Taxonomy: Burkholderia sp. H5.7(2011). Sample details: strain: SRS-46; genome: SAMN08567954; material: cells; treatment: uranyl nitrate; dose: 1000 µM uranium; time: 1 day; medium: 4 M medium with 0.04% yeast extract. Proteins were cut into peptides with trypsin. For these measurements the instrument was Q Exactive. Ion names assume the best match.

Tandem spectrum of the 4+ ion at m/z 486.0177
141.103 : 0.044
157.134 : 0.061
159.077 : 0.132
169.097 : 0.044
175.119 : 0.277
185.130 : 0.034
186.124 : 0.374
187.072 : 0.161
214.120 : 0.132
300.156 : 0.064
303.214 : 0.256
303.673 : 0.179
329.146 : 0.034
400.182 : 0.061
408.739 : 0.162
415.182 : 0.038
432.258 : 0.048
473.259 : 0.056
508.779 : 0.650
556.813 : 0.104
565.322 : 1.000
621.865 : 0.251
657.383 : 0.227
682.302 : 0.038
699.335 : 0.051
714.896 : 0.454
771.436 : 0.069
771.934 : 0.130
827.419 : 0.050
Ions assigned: 157.134 internal AL-CO, 159.077 internal DA-CO, 175.119 y1, 185.130 internal AL, 186.124 a2, 187.072 internal DA, 214.120 b2, 300.156 internal DAL, 303.214 y2, 329.146 b3, 400.182 b4, 408.739 y6++, 415.182 internal DALD, 432.258 y3, 473.259 y7++, 508.779 y8++, 556.813 y9-NH3++, 565.322 y9++, 621.865 y10++, 657.383 y11++, 682.302 b7-NH3, 699.335 b7, 714.896 y12++, 771.436 y13++
Potential peptides:
1. NVDALDALLAELRDEKR [99%]
Modifications: none
Formula: C82H141N25O29
Precursor mass error: +4.6 ppm
Matched intensity: 91%
Backbone bonds with an ion: 13 of 16